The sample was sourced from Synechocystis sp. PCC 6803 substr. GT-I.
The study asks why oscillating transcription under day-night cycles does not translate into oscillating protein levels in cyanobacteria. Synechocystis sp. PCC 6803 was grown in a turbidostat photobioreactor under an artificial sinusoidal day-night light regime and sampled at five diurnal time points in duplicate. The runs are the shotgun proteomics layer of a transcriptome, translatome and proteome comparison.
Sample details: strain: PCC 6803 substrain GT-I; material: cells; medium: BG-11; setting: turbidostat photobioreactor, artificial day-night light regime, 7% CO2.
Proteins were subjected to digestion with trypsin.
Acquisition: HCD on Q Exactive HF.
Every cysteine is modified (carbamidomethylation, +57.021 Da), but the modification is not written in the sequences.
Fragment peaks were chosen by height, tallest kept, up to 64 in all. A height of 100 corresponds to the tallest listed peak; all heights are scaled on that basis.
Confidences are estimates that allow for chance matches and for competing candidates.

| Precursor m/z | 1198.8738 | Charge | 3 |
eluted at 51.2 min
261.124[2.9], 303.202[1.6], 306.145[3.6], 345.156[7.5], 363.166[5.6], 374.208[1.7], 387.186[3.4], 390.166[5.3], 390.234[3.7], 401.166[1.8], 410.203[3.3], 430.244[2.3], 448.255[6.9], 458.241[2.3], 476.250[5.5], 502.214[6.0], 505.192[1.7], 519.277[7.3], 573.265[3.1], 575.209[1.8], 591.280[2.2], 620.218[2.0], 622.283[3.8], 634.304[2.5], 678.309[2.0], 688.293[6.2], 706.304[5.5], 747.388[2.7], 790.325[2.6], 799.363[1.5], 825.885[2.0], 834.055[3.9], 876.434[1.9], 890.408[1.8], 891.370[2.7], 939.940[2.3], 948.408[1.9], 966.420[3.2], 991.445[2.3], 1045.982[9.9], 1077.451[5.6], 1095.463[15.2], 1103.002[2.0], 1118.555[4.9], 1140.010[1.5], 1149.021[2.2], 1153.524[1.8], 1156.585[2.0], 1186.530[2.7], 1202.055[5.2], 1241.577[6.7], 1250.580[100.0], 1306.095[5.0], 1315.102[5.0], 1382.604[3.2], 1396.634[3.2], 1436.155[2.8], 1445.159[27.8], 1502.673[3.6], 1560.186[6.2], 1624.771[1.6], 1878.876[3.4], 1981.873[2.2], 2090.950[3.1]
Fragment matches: 303.202: y3 +VGK; 390.234: y4 +S; 519.277: y5 +E; 634.304: y6 +D; 747.388: y7 +L; 876.434: y8 +E; 1118.555: y10 +LE; 825.885: y14^2+; 890.408: y15^2+ +E; 1878.876: y16 +V; 939.940: y16^2+; 2090.950: y18 +PD; 1045.982: y18^2+; 1103.002: y19^2+ +N; 1153.524: y20^2+ +T; 1202.055: y21^2+ +P; 1250.580: y22^2+ +P; 1315.102: y23^2+ +E; 1396.634: y24^2+ +Y; 1445.159: y25^2+ +P; 1502.673: y26^2+ +D; 1560.186: y27^2+ +D; 306.145: b3 +GFT; 363.166: b4 +G; 476.250: b5 +I; 591.280: b6 +D; 706.304: b7 +D; 966.420: b9 +PY; 1095.463: b10 +E; 1241.577: y22-H2O^2+; 1306.095: y23-H2O^2+; 1436.155: y25-H2O^2+; 345.156: b4-H2O; 458.241: b5-H2O; 573.265: b6-H2O; 688.293: b7-H2O; 948.408: b9-H2O; 1077.451: b10-H2O; 448.255: a5; 678.309: a7; 261.124: int PY; 387.186: int TGID; 390.166: int PYE; 401.166: int GIDD; 410.203: int PPTN; 505.192: int DPYE; 622.283: int PPTNPD
Best hit: GFTGIDDPYEPPTNPDVECRTDLEELDESVGK - 0.99
Modifications: only the fixed ones; Theoretical neutral mass: 3593.5992 Da; Error: +0.1 ppm; Explained intensity: 88%; Bond coverage: 22 of 31; Taxon: Synechocystis sp.